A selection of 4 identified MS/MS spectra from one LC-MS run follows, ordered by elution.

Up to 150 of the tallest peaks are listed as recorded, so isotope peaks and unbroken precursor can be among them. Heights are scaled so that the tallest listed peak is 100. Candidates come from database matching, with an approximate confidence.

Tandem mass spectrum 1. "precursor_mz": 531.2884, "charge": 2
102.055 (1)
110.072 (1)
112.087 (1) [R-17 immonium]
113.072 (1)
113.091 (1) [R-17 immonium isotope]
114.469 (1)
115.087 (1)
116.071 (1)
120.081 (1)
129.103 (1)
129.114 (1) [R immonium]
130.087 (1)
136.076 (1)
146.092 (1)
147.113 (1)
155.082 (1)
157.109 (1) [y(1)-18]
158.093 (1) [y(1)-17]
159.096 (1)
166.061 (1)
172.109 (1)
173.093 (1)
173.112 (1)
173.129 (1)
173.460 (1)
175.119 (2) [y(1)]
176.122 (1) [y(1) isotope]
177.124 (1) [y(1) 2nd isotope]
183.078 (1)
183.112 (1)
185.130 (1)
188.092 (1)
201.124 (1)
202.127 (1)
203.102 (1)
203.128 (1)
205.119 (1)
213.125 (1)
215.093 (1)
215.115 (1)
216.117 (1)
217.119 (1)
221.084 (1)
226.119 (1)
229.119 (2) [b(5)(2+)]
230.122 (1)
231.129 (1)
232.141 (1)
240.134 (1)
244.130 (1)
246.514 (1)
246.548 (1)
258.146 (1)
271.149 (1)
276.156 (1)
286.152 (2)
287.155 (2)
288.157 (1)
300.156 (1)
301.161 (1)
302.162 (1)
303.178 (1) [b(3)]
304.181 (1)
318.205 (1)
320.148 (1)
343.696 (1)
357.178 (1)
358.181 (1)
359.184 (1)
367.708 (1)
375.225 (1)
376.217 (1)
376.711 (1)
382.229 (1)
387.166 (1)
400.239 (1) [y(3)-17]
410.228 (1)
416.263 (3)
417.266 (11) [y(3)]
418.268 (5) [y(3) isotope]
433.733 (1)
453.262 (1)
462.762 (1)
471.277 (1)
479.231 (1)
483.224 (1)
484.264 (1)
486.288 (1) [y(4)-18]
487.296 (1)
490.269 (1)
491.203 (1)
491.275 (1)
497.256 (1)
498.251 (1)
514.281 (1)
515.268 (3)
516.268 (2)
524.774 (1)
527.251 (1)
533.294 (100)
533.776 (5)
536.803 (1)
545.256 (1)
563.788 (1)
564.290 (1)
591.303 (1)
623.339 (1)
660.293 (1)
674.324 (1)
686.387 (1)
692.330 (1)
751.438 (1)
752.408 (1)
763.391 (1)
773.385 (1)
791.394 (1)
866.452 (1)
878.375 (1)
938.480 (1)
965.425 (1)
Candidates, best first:
#1 KSSPGTSNKR: 0.90
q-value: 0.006
Organism: Mus musculus

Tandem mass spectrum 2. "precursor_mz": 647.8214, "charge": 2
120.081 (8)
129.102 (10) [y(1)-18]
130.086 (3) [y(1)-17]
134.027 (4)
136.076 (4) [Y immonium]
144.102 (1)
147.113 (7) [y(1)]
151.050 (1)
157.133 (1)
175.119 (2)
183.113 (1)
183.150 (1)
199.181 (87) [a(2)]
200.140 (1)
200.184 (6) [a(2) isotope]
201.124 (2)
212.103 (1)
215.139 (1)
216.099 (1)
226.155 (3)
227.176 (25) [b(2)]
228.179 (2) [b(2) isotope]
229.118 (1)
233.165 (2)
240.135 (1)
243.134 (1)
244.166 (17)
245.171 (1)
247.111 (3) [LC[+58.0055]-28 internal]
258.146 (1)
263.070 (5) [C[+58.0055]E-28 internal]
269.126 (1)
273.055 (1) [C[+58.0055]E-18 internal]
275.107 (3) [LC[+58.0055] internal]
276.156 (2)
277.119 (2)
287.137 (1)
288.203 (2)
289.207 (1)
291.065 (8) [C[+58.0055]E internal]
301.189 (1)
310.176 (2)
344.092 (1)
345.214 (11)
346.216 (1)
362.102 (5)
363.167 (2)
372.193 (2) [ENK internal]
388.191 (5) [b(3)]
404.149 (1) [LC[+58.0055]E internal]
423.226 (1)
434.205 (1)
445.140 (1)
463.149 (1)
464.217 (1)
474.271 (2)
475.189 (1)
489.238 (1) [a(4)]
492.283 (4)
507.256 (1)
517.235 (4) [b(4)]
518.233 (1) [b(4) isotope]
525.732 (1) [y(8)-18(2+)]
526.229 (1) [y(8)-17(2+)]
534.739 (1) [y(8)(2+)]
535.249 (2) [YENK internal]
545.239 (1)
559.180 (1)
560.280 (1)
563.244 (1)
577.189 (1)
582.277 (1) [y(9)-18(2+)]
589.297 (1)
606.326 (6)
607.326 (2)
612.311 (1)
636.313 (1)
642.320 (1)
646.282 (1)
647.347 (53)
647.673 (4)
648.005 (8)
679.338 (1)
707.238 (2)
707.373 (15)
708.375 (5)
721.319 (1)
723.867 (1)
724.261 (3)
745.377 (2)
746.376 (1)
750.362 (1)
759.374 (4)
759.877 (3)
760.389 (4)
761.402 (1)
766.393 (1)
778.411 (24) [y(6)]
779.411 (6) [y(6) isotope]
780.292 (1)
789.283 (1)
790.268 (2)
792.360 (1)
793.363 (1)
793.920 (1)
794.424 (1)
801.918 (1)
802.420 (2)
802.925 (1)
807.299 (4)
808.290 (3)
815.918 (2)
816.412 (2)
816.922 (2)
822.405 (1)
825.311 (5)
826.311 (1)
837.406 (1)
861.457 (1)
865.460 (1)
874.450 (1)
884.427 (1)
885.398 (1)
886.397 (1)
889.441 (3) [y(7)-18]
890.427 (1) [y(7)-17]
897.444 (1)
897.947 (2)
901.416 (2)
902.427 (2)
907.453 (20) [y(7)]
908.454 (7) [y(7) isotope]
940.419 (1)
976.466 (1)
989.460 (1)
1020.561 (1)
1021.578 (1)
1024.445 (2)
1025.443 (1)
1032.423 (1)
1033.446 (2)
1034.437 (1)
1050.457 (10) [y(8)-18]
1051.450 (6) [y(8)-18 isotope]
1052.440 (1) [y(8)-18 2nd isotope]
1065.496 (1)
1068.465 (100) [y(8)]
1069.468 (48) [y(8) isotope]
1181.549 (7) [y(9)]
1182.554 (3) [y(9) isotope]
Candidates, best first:
#1 LLC[+58.0055]EPYENKK: 0.90
Organism: Mus musculus

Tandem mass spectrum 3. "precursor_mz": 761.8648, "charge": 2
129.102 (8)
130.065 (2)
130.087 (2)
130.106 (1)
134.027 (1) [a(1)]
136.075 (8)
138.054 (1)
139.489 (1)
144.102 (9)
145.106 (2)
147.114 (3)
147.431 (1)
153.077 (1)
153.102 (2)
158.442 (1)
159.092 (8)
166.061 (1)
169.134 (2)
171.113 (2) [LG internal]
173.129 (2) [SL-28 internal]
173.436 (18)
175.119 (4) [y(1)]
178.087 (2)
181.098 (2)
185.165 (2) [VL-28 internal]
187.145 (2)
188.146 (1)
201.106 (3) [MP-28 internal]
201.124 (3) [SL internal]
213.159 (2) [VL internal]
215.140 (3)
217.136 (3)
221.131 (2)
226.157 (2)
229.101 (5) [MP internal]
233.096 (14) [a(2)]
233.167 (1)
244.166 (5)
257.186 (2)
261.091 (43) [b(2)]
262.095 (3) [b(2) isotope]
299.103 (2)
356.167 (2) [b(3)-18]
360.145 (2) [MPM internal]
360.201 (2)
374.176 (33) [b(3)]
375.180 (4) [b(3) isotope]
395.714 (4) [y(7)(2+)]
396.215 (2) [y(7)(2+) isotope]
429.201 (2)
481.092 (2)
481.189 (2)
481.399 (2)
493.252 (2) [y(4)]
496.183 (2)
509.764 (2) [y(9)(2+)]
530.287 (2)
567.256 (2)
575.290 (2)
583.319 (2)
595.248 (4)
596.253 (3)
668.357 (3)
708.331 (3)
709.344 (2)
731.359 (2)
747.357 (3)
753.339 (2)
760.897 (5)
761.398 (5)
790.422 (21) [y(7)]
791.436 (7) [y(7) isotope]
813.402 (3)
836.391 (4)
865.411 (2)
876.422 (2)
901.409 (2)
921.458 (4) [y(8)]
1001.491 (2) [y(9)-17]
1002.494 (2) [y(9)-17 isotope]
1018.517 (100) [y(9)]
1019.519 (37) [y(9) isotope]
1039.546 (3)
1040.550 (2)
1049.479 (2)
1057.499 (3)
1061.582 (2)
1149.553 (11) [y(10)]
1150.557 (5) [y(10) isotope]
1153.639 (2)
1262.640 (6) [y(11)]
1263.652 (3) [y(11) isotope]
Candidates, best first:
#1 C[+58.0055]VLMPMPSLGFNR: 0.90
Organism: Mus musculus

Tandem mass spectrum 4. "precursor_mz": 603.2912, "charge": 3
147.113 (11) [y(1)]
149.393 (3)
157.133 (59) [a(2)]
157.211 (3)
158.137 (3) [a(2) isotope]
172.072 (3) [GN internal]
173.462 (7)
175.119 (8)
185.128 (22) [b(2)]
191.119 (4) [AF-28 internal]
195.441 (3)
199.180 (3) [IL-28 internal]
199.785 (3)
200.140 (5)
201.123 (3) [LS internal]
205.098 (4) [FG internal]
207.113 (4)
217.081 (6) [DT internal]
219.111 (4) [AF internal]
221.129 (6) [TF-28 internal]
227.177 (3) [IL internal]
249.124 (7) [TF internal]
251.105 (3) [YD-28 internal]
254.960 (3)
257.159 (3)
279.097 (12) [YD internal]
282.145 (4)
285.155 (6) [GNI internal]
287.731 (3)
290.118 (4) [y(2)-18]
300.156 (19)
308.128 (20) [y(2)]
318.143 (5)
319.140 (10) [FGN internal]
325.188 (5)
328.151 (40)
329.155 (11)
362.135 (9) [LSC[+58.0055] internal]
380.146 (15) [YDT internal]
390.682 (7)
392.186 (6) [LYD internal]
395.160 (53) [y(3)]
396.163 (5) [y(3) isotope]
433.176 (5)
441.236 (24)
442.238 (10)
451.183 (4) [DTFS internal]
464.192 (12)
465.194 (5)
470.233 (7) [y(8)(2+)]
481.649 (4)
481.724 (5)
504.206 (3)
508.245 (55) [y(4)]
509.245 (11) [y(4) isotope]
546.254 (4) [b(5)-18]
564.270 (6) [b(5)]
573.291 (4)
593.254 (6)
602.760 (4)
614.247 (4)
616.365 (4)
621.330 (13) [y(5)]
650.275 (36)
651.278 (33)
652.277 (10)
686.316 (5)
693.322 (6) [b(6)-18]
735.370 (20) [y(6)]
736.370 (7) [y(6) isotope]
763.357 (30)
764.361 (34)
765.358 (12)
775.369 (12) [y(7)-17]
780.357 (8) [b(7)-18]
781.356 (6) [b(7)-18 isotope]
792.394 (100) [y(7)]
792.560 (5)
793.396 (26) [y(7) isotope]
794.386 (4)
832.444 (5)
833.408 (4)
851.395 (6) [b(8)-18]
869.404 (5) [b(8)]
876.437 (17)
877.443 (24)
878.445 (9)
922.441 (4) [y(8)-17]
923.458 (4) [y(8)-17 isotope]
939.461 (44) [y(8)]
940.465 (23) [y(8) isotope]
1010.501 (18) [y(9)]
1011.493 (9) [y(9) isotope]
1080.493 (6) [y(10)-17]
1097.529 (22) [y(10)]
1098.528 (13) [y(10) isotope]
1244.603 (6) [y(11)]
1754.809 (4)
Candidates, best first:
#1 ALYDTFSAFGNILSC[+58.0055]K: 0.90

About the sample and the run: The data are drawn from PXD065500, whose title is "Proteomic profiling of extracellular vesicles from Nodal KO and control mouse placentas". Species sampled: Mus musculus. Experimental condition: material: placental extracellular vesicles; time: embryonic day 10.5; extract: size exclusion chromatography EVs, gel band. Protease for the digest: trypsin. Recorded on Orbitrap Fusion.